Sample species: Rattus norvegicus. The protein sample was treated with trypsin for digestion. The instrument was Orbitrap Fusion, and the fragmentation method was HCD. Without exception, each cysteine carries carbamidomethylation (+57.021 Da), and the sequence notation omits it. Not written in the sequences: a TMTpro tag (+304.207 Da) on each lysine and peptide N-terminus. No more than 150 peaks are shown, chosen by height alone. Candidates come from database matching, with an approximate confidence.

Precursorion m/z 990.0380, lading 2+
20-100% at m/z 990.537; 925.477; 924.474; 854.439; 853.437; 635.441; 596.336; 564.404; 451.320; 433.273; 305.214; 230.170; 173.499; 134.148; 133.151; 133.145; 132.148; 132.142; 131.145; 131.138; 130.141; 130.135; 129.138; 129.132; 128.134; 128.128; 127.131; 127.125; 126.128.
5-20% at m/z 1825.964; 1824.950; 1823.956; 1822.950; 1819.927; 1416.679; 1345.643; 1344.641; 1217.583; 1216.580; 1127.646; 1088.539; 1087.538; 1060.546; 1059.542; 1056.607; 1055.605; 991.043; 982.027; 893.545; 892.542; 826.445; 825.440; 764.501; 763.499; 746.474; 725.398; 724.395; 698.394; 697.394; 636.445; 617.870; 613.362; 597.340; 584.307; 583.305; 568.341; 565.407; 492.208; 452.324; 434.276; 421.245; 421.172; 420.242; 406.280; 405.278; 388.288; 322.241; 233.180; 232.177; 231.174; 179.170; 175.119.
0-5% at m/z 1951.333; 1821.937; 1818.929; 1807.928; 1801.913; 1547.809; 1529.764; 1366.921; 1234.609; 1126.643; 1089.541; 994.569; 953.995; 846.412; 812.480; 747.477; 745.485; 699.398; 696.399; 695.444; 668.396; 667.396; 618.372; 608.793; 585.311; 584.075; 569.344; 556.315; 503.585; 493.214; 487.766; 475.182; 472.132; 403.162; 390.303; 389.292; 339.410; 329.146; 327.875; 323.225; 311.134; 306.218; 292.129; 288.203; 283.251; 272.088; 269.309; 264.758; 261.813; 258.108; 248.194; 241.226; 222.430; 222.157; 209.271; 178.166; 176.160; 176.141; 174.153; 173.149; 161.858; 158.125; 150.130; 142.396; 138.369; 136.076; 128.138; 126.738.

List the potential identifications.
QYQEAYEQALK
Confidence in the match: confident, 99%

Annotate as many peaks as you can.
132.14  reporter
133.15  reporter
131.15  reporter
127.13  reporter
130.14  reporter
134.15  reporter
128.13  reporter
133.15  reporter
131.14  reporter
130.14  reporter
128.13  reporter
129.14  reporter
127.13  reporter
129.13  reporter
132.15  reporter
126.13  reporter
451.32  y1+
433.27  b1+
853.44  b4+
305.21  intact tag
564.40  y2+
924.47  b5+
596.34  b2+
925.48  b5+ isotope
854.44  b4+ isotope
635.44  y3+
724.40  b3+
405.28  a1+
1217.58  b7+ isotope
1088.54  b6+ isotope
452.32  y1+ isotope
763.50  y4+
725.40  b3+ isotope
1216.58  b7+
597.34  b2+ isotope
1087.54  b6+
1056.61  y6+ isotope
893.55  y5+ isotope
434.28  b1+ isotope
1055.61  y6+
636.45  y3+ isotope
565.41  y2+ isotope
892.54  y5+
568.34  a2+
1059.54  a6+
764.50  y4+ isotope
1344.64  b8+
1060.55  a6+ isotope
746.47  y4-NH3+
421.17  int. YQE
825.44  a4+
826.45  a4+ isotope
406.28  a1+ isotope
492.21  int. YQEA
306.22  intact tag isotope
1089.54  b6+ 2nd isotope
329.15  int. QEA
136.08  imm Y
747.48  y4-NH3+ isotope
696.40  a3+
292.13  int. YQ
569.34  a2+ isotope
745.49  y4-H2O+
403.16  int. YQE-H2O
493.21  int. YQEA isotope
1126.64  y7+
258.11  int. QE
311.13  int. QEA-H2O
128.14  reporter

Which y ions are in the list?
y1, y2, y3, y4, y5, y6 and y7.

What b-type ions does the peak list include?
b1, b2, b3, b4, b5, b6, b7 and b8.

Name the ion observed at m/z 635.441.
The peak at m/z 635.441 comes from y3+, that is, the last 3 residues (ALK), charge 1+.

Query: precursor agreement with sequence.
Against the calculated m/z of 990.0401, the error is -2.1 ppm.